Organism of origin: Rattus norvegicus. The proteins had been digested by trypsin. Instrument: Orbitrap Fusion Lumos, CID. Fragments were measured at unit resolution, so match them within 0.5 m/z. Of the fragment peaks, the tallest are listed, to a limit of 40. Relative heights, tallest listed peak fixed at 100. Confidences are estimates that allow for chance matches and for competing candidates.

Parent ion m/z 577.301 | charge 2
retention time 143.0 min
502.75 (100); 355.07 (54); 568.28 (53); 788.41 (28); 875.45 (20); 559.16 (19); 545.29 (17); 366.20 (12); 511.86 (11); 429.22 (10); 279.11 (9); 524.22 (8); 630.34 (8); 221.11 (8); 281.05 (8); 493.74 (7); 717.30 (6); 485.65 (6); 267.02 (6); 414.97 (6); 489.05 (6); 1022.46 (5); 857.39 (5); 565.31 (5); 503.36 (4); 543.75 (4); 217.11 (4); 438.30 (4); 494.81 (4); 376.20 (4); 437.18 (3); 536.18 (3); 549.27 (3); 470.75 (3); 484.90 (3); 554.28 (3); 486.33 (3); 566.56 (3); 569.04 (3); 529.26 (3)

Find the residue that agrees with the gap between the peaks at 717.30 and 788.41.
Observed difference: 71.11. Matching residue: alanine (A). Residue mass: 71.04.

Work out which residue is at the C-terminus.
L/I (leucine or isoleucine).

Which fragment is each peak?
279.11 (y2 +M[Oxidation]L) | 366.20 (y3 +S) | 437.18 (y4 +A) | 524.22 (y5 +S) | 529.26 (b3 +[TMT6plex]-IDA) | 630.34 (b4 +T) | 717.30 (b5 +S) | 788.41 (b6 +A) | 875.45 (b7 +S) | 1022.46 (b8 +M[Oxidation]) | 857.39 (b7-H2O) | 568.28 (precursor-H2O^2)

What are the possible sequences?
[TMT6plex]-IDATSASM[Oxidation]L
ID confidence: 99%

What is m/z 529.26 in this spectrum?
Ion: b3. m/z: 529.26. Corresponds to the first 3 residues (IDA), charge 1+.

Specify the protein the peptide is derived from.
Protein disulfide-isomerase A4 (Pdia4, P38659), residues 118 to 126.

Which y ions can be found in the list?
y2, y3, y4 and y5.